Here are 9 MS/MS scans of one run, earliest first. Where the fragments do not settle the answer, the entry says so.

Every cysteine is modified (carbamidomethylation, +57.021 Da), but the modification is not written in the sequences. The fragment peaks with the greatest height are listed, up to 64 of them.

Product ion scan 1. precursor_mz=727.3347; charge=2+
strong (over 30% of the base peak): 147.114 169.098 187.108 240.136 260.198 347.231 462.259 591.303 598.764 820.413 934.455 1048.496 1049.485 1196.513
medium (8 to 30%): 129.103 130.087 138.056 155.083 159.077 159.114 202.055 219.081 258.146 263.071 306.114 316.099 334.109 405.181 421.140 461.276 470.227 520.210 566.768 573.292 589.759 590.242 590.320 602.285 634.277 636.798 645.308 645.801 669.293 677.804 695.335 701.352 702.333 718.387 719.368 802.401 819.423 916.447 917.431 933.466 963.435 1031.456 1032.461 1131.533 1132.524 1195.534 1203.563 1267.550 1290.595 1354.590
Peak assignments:
- 147.11: y1 +K
- 260.20: y2 +L
- 347.23: y3 +S
- 462.26: y4 +N(+0.98)
- 591.30: y5 +E
- 719.37: y6 +Q
- 820.41: y7 +T
- 934.46: y8 +N
- 1049.49: y9 +D
- 1196.51: y10 +M(+15.99)
- 598.76: y10²⁺
- 1267.55: y11 +A
- 634.28: y11²⁺
- 1354.59: y12 +S
- 677.80: y12²⁺
- 187.11: b2 +VS
- 258.15: b3 +A
- 405.18: b4 +M(+15.99)
- 520.21: b5 +D
- 129.10: y1-H2O
- 130.09: y1-NH3
- 573.29: y5-H2O
- 701.35: y6-H2O
- 702.33: y6-NH3
- 802.40: y7-H2O
- 916.45: y8-H2O
- 917.43: y8-NH3
- 1031.46: y9-H2O
- 1032.46: y9-NH3
- 1132.52: y10-CH4SO
- 566.77: y10-CH4SO²⁺
- 589.76: y10-H2O²⁺
- 590.24: y10-NH3²⁺
- 1203.56: y11-CH4SO
- 602.29: y11-CH4SO²⁺
- 1290.60: y12-CH4SO
- 645.80: y12-CH4SO²⁺
- 669.29: y12-NH3²⁺
- 169.10: b2-H2O
- 240.14: b3-H2O
- 159.11: a2
- 695.34: parent-CH4SO²⁺
- 159.08: int(SA)
- 219.08: int(AM(+15.99))
- 263.07: int(M(+15.99)D)
- 306.11: int(SAM(+15.99))
- 334.11: int(AM(+15.99)D)
- 421.14: int(SAM(+15.99)D)
Putative peptide: VSAM(+15.99)DNTQEN(+0.98)SLK - probable, 90%
Precursor error: +10.0 ppm

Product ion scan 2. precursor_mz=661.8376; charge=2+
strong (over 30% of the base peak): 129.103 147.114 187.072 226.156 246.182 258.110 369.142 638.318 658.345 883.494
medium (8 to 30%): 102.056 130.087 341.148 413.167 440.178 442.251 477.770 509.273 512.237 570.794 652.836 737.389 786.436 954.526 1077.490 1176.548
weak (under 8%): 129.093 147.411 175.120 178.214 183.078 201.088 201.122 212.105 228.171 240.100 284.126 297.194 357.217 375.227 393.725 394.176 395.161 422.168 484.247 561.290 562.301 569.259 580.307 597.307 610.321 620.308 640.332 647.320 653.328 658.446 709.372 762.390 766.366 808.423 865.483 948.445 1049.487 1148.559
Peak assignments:
- 147.11: y1 +K
- 246.18: y2 +V
- 375.23: y3 +E
- 561.29: y5 +GE
- 658.35: y6 +P
- 786.44: y7 +K
- 393.73: y7²⁺
- 883.49: y8 +P
- 442.25: y8²⁺
- 954.53: y9 +A
- 477.77: y9²⁺
- 597.31: y12²⁺ +AGE(-18.01)
- 201.09: b2 +EA
- 258.11: b3 +G
- 369.14: b4 +E(-18.01)
- 440.18: b5 +A
- 762.39: b8 +PKP
- 948.45: b10 +GE
- 1077.49: b11 +E
- 1176.55: b12 +V
- 129.10: y1-H2O
- 130.09: y1-NH3
- 228.17: y2-H2O
- 357.22: y3-H2O
- 640.33: y6-H2O
- 865.48: y8-H2O
- 183.08: b2-H2O
- 240.10: b3-H2O
- 422.17: b5-H2O
- 647.32: b7-H2O
- 102.06: a1
- 341.15: a4
- 1049.49: a11
- 1148.56: a12
- 652.84: parent-H2O²⁺
- 653.33: parent-NH3²⁺
- 187.07: int(GE)
- 226.16: int(PK)
- 284.13: int(PGE)
- 297.19: int(APK)
- 413.17: int(PGEE)
- 509.27: int(PKPGE)
- 512.24: int(PGEEV)
- 638.32: int(PKPGEE)
- 562.30: y5 13C
Putative peptide: EAGE(-18.01)APKPGEEVK - probable, 85%
Precursor error: +7.0 ppm
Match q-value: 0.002

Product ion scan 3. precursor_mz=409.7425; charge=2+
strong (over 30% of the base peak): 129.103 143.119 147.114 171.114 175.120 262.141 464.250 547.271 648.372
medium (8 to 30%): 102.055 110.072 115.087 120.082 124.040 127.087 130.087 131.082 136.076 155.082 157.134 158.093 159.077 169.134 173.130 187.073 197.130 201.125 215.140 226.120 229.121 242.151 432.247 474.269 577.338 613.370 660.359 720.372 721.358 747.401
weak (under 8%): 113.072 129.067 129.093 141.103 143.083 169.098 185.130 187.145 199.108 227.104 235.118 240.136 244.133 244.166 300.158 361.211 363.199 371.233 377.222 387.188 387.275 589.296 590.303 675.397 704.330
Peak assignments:
- 175.12: y1 +R
- 363.20: y3 +TS
- 464.25: y4 +T
- 577.34: y5 +L
- 648.37: y6 +A
- 171.11: b2 +AV
- 242.15: b3 +A
- 158.09: y1-NH3
- 143.12: a2
Putative peptide: AVALTTSR - secure, 99%
Precursor error: +5.7 ppm
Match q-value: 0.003
Specificity: one end was not made by the enzyme

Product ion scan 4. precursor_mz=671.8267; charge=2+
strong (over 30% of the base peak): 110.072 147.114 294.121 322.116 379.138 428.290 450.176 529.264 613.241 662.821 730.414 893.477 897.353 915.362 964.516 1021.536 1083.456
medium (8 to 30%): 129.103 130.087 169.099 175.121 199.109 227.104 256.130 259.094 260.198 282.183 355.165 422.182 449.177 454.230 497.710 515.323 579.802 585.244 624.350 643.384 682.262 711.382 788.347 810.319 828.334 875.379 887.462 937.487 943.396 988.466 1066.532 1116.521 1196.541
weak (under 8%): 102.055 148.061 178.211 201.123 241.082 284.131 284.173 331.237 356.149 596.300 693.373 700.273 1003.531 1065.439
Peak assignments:
- 147.11: y1 +K
- 260.20: y2 +I
- 331.24: y3 +A
- 428.29: y4 +P
- 515.32: y5 +S
- 643.38: y6 +Q
- 730.41: y7 +S
- 893.48: y8 +Y
- 964.52: y9 +A
- 1021.54: y10 +G
- 579.80: y11²⁺ +H
- 322.12: b3 +SD(-18.01)H
- 379.14: b4 +G
- 450.18: b5 +A
- 613.24: b6 +Y
- 700.27: b7 +S
- 828.33: b8 +Q
- 915.36: b9 +S
- 1083.46: b11 +PA
- 1196.54: b12 +I
- 129.10: y1-H2O
- 130.09: y1-NH3
- 1003.53: y10-H2O
- 682.26: b7-H2O
- 810.32: b8-H2O
- 897.35: b9-H2O
- 449.18: b9-H2O²⁺
- 497.71: b10-H2O²⁺
- 1065.44: b11-H2O
- 294.12: a3
- 422.18: a5
- 585.24: a6
- 662.82: parent-H2O²⁺
- 169.10: int(PA)
- 256.13: int(SPA)
- 282.18: int(PAI)
- 110.07: imm(H)
Putative peptide: SD(-18.01)HGAYSQSPAIK - uncertain, 55%; else S(-18.01)DHGAYSQSPAIK - outside chance, 35%

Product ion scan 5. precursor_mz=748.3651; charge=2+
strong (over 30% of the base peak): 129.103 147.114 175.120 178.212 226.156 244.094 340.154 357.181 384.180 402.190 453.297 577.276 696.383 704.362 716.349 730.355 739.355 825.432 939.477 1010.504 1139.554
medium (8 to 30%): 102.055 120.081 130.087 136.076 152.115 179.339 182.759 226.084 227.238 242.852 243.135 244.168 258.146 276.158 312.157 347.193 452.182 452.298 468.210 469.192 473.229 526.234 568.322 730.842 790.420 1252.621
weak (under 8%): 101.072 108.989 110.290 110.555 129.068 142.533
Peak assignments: nothing assigned
Putative peptide: no reliable match

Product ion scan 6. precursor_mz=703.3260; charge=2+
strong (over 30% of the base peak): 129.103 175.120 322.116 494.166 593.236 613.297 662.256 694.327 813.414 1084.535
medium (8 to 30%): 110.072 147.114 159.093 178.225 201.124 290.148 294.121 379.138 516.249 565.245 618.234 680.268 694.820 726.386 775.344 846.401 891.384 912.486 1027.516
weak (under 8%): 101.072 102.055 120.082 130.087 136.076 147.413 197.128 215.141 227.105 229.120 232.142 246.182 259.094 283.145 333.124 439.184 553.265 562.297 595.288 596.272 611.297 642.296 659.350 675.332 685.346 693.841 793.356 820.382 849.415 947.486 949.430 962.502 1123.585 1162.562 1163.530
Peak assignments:
- 175.12: y1 +R
- 290.15: y2 +D
- 516.25: y4 +PE
- 613.30: y5 +P
- 726.39: y6 +L
- 813.41: y7 +S
- 912.49: y8 +V
- 1027.52: y9 +D
- 1084.54: y10 +G
- 611.30: y11²⁺ +H
- 322.12: b3 +SD(-18.01)H
- 379.14: b4 +G
- 494.17: b5 +D
- 593.24: b6 +V
- 680.27: b7 +S
- 793.36: b8 +L
- 595.29: y5-H2O
- 596.27: y5-NH3
- 662.26: b7-H2O
- 775.34: b8-H2O
- 294.12: a3
- 565.25: a6
- 694.33: parent-H2O²⁺
- 201.12: int(SL)
- 227.11: int(PE)
- 439.18: int(PPED)
- 102.06: imm(E)
- 110.07: imm(H)
- 694.82: parent-H2O²⁺ 13C
Putative peptide: SD(-18.01)HGDVSLPPEDR - uncertain, 55%; else S(-18.01)DHGDVSLPPEDR - outside chance, 35%

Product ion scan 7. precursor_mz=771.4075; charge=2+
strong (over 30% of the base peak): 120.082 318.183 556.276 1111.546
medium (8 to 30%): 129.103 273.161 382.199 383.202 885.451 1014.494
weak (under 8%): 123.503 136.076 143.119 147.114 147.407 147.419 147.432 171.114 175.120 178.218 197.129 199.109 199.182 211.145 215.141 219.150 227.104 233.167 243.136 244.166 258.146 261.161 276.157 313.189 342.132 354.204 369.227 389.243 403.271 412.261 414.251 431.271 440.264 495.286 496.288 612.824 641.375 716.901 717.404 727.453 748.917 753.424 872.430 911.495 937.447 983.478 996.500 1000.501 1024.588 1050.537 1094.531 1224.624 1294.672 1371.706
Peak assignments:
- 147.11: y1 +K
- 258.15: y2 +E(-18.01)
- 414.25: y3 +R
- 641.38: y5 +NL
- 885.45: y7 +DE
- 1014.49: y8 +E
- 1111.55: y9 +P
- 556.28: y9²⁺
- 1224.62: y10 +L
- 612.82: y10²⁺
- 1371.71: y11 +F
- 171.11: b2 +GL
- 318.18: b3 +F
- 431.27: b4 +L
- 129.10: y1-H2O
- 1094.53: y9-NH3
- 143.12: a2
- 403.27: a4
- 199.11: int(PE-CO)
- 211.15: int(LP)
- 227.10: int(PE)
- 233.17: int(LF-CO)
- 261.16: int(LF)
- 342.13: int(PED)
- 120.08: imm(F)
Putative peptide: GLFLPEDENLRE(-18.01)K - uncertain, 60%; else GLFLPED(-18.01)ENLREK - outside chance, 5%; else GLFLPEDE(-18.01)NLREK - outside chance, 5%

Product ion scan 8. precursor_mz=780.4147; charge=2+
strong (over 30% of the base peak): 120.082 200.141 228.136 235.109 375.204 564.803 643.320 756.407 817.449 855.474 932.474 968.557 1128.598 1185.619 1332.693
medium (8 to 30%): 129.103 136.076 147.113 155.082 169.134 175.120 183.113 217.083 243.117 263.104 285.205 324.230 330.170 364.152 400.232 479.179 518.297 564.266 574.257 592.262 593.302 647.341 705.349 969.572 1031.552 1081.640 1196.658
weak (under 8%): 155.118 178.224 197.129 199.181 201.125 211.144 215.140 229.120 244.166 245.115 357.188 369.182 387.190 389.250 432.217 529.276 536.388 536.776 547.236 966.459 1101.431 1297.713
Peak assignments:
- 147.11: y1 +K
- 400.23: y3 +D(-18.01)R
- 529.28: y4 +E
- 643.32: y5 +N
- 756.41: y6 +I
- 855.47: y7 +V
- 968.56: y8 +I
- 1081.64: y9 +L
- 1196.66: y10 +D
- 1297.71: y11 +T
- 263.10: b2 +DF
- 364.15: b3 +T
- 479.18: b4 +D
- 592.26: b5 +L
- 705.35: b6 +I
- 1031.55: b9 +VIN
- 129.10: y1-H2O
- 285.21: y2-H2O
- 574.26: b5-H2O
- 235.11: a2
- 564.27: a5
- 200.14: int(IN-CO)
- 201.13: int(DL-CO)
- 217.08: int(TD)
- 228.14: int(IN)
- 229.12: int(DL)
- 330.17: int(TDL)
- 120.08: imm(F)
- 969.57: y8 13C
Putative peptide: DFTDLIVINED(-18.01)RK - uncertain, 40%

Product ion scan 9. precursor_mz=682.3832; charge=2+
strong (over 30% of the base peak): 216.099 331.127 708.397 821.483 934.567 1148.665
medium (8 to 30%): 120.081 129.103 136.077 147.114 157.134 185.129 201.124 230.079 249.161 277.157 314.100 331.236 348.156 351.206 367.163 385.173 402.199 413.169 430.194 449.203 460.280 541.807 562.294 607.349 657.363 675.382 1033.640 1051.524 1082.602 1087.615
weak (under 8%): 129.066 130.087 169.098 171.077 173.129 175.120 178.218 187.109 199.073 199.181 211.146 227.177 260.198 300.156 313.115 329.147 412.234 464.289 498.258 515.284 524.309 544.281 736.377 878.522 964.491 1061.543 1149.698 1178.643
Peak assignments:
- 147.11: y1 +K
- 260.20: y2 +L
- 331.24: y3 +A
- 460.28: y4 +E
- 607.35: y5 +F
- 708.40: y6 +T
- 821.48: y7 +L
- 934.57: y8 +L
- 1033.64: y9 +V
- 1148.67: y10 +D
- 216.10: b2 +TN
- 331.13: b3 +D
- 430.19: b4 +V
- 129.10: y1-H2O
- 130.09: y1-NH3
- 199.07: b2-NH3
- 313.12: b3-H2O
- 314.10: b3-NH3
- 413.17: b4-NH3
- 402.20: a4
- 157.13: int(AL-CO)
- 185.13: int(AL)
- 199.18: int(LL-CO)
- 227.18: int(LL)
- 230.08: int(ND)
- 329.15: int(NDV)
- 348.16: int(FEA)
- 449.20: int(TFEA)
- 120.08: imm(F)
Putative peptide: TNDVLLTFEALK - secure, 99%
Precursor error: +9.1 ppm
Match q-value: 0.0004
Specificity: one end was not made by the enzyme

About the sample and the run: The sample: run type: standard; material: synthetic tryptic peptide pool. Peptides were fragmented with HCD and the spectra were recorded on Orbitrap Fusion ETD. Sample: chemically synthesised peptides.